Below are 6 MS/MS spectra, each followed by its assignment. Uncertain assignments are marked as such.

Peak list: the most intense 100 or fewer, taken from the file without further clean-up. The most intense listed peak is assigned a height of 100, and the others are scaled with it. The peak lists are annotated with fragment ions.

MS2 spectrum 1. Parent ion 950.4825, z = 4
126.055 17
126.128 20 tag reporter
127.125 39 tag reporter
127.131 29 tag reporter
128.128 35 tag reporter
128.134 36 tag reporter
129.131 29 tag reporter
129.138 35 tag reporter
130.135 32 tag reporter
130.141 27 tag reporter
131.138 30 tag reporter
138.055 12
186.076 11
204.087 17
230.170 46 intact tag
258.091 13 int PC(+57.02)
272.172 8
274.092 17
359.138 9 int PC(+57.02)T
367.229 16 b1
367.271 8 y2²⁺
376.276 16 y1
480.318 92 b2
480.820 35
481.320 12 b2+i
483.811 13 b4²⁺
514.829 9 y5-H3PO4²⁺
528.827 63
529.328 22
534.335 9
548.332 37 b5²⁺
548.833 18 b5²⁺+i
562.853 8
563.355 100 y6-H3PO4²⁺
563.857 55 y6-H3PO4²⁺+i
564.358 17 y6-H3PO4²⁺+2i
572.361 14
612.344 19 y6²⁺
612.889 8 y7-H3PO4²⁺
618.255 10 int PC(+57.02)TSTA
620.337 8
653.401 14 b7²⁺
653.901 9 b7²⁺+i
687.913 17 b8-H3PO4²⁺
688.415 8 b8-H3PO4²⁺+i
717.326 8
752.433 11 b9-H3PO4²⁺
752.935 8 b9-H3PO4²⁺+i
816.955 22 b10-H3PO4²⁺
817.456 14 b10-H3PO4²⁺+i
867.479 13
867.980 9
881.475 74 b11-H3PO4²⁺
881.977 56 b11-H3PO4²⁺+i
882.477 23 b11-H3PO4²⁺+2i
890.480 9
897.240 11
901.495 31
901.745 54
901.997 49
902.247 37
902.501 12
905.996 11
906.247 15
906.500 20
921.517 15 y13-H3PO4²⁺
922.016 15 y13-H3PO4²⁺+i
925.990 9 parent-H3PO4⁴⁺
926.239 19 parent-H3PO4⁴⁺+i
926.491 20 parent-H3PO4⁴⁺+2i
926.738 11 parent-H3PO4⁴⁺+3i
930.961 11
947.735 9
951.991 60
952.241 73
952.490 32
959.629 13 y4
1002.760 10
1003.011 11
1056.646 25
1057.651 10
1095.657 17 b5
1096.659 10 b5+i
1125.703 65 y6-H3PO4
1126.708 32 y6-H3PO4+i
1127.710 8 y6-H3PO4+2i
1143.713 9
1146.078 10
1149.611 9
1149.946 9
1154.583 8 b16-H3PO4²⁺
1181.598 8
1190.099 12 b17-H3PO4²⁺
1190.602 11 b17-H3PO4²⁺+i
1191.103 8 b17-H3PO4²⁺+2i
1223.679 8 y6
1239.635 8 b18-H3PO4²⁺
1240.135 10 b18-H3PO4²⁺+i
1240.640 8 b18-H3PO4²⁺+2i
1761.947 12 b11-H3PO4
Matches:
- (+229.16)-HIK(+229.16)EEPLS(+79.97)EEEPC(+57.02)TSTAVPS(+79.97)PEK(+229.16)K(+229.16), probability 99%

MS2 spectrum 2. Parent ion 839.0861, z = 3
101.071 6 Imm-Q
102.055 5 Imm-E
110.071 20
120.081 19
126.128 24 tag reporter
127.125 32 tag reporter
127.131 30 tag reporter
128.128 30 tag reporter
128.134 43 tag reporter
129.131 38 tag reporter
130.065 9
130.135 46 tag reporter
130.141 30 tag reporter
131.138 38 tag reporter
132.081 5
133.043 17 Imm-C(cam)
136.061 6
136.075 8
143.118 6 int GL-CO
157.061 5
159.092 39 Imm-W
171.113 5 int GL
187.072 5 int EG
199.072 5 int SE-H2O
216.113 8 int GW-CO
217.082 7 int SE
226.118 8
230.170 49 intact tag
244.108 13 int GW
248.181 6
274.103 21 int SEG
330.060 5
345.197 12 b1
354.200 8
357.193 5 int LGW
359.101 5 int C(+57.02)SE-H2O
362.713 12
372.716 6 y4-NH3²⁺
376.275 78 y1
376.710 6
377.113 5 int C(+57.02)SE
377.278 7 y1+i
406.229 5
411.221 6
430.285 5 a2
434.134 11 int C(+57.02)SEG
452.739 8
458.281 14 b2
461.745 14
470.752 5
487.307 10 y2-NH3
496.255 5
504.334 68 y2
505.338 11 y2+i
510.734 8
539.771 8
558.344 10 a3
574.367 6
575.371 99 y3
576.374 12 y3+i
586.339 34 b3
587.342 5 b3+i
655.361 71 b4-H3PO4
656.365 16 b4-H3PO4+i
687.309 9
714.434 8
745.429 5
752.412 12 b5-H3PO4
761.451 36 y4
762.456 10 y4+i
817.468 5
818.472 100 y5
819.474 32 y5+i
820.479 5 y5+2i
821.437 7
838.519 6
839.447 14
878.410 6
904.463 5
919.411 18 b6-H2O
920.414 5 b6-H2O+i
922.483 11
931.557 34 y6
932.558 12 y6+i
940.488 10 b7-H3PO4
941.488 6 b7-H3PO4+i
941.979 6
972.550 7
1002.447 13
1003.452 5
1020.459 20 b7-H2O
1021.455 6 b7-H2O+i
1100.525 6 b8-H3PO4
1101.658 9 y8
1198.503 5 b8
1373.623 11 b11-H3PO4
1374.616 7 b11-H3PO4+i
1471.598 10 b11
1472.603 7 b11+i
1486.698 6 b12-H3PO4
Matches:
- (+229.16)-DLQS(+79.97)PSTC(+57.02)SEGLLGWAQK(+229.16), probability 99%

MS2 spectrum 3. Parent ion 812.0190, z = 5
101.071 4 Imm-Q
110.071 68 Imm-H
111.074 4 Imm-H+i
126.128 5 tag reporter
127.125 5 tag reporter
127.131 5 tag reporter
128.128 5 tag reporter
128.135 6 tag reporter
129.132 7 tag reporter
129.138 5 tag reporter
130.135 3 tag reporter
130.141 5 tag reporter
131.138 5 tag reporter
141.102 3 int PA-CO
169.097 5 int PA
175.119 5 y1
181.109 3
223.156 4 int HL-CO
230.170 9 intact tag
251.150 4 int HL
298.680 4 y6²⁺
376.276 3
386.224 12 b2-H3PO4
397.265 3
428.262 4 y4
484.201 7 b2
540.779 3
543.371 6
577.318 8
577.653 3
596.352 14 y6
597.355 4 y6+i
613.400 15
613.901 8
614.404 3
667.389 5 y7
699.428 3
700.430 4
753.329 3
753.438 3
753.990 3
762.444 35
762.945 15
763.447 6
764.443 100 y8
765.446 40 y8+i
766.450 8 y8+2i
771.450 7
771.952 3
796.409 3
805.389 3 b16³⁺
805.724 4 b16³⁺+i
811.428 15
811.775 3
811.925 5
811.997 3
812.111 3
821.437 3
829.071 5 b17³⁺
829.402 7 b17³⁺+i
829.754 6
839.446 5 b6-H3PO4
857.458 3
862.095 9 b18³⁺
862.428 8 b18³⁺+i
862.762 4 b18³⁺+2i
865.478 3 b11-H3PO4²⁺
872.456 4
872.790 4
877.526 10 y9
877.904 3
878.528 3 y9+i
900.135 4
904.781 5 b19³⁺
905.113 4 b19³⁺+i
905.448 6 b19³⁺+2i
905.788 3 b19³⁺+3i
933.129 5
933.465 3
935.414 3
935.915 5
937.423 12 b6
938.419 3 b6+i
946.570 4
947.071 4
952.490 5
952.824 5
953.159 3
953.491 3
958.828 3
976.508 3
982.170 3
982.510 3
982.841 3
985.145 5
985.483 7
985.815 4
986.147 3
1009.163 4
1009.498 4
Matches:
- (+229.16)-SS(+79.97)PQLDPLRK(+229.16)S(+79.97)PTMEQAVQTASAHLPAPAPVGR, probability 75%
- (+229.16)-SS(+79.97)PQLDPLRK(+229.16)SPTMEQAVQTAS(+79.97)AHLPAPAPVGR, probability 5%
Positional isomers that this scan does not fully resolve.

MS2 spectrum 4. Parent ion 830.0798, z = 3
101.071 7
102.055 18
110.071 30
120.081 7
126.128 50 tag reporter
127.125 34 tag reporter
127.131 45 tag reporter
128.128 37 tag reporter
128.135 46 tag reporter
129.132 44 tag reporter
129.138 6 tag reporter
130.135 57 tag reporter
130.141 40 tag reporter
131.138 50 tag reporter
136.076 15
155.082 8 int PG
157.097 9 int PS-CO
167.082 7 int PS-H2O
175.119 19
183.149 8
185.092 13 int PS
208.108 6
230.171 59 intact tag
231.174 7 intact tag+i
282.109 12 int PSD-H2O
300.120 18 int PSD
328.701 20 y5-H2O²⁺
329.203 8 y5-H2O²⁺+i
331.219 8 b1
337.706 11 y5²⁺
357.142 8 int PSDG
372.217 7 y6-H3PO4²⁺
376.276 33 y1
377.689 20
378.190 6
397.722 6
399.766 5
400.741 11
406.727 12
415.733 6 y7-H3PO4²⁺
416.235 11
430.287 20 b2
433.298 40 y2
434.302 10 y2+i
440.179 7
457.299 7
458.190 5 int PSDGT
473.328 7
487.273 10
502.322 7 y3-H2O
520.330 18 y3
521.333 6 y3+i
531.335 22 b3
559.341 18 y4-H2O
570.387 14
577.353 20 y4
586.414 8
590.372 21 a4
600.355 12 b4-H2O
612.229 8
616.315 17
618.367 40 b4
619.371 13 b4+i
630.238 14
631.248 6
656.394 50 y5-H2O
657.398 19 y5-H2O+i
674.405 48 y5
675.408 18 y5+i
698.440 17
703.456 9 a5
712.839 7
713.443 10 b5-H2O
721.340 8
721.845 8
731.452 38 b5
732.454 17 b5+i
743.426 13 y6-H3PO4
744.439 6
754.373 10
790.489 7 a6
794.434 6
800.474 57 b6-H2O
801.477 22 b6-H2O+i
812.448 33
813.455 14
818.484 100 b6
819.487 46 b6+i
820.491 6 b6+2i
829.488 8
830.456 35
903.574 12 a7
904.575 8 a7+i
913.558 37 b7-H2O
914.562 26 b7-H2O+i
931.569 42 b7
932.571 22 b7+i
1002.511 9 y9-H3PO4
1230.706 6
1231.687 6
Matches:
- (+229.16)-TVTSLSLPSDGTGDSS(+79.97)PGSGK(+229.16), probability 95%

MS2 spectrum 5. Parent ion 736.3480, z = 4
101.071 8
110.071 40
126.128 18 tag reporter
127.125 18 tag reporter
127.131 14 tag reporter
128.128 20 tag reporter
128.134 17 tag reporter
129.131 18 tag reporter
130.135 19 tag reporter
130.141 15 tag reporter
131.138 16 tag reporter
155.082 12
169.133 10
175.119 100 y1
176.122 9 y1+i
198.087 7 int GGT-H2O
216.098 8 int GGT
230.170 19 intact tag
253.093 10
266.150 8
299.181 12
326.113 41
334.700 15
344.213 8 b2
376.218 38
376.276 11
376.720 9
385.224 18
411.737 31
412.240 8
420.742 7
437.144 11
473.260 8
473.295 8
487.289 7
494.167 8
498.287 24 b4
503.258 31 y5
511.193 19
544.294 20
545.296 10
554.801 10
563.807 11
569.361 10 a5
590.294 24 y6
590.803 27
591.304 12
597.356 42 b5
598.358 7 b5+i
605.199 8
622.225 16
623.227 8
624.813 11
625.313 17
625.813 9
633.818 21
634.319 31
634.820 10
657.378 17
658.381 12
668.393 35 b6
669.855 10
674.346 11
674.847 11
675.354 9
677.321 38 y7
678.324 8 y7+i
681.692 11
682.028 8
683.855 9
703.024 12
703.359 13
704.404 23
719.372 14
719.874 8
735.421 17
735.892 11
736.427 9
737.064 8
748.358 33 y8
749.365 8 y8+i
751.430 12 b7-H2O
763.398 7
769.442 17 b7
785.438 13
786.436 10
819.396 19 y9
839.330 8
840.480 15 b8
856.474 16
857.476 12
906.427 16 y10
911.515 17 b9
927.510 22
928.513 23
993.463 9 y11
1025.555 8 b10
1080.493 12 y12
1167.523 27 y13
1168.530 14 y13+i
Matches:
- (+229.16)-GGPGVATAANTAGGTS(+79.97)PVSSSSAASSPSSGR, probability 80%
- (+229.16)-GGPGVATAANT(+79.97)AGGTSPVSSSSAASSPSSGR, probability 10%
- (+229.16)-GGPGVATAANTAGGT(+79.97)SPVSSSSAASSPSSGR, probability 10%
Positional isomers that this scan does not fully resolve.

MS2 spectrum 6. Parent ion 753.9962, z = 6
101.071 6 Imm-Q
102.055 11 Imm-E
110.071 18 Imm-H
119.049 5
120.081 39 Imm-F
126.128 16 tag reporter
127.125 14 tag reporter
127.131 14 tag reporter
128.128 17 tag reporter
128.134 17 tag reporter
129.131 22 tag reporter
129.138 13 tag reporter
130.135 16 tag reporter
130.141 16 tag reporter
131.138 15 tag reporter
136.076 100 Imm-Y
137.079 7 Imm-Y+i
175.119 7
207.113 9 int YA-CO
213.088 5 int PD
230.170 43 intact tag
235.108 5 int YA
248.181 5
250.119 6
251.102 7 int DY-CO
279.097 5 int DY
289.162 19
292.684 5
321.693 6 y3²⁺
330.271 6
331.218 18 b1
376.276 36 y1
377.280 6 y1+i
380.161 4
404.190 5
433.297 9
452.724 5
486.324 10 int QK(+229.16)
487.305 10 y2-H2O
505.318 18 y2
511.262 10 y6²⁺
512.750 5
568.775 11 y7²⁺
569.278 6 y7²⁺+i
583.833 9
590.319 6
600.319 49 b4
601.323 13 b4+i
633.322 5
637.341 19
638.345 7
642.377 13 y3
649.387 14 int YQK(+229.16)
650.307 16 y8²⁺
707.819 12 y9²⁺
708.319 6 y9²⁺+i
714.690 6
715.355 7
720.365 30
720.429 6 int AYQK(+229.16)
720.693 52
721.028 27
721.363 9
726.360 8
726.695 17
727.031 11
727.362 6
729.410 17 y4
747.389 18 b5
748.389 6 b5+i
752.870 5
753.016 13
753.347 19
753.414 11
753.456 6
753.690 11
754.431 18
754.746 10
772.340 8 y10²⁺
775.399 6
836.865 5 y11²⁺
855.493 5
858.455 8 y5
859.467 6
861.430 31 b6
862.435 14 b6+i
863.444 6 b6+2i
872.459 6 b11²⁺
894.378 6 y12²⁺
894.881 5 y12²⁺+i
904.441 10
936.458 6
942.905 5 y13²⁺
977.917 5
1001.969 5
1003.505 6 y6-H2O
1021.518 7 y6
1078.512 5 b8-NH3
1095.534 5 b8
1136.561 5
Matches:
- (+229.16)-TPGDFNYAYQK(+229.16)PES(+79.97)TTES(+79.97)PDEEDYDYESHEK(+229.16), probability 40%
- (+229.16)-TPGDFNYAYQK(+229.16)PESTT(+79.97)ES(+79.97)PDEEDYDYESHEK(+229.16), probability 20%
- (+229.16)-TPGDFNYAYQK(+229.16)PEST(+79.97)TES(+79.97)PDEEDYDYESHEK(+229.16), probability 15%
- (+229.16)-TPGDFNYAYQK(+229.16)PES(+79.97)T(+79.97)TESPDEEDYDYESHEK(+229.16), probability 5%
Positional isomers that this scan does not fully resolve.

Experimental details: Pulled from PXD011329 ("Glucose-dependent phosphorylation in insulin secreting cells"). The sample was obtained from Rattus norvegicus. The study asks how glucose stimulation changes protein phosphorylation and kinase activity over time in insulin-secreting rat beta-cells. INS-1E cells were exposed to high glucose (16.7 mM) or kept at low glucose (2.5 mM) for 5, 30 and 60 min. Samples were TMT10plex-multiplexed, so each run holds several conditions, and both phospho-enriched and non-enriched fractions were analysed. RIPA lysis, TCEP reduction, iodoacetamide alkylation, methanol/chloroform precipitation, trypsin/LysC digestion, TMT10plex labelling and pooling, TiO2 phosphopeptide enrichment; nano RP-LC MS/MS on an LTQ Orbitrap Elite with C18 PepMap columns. Digestion: trypsin. The experiment used LTQ Orbitrap Elite as its mass spectrometer.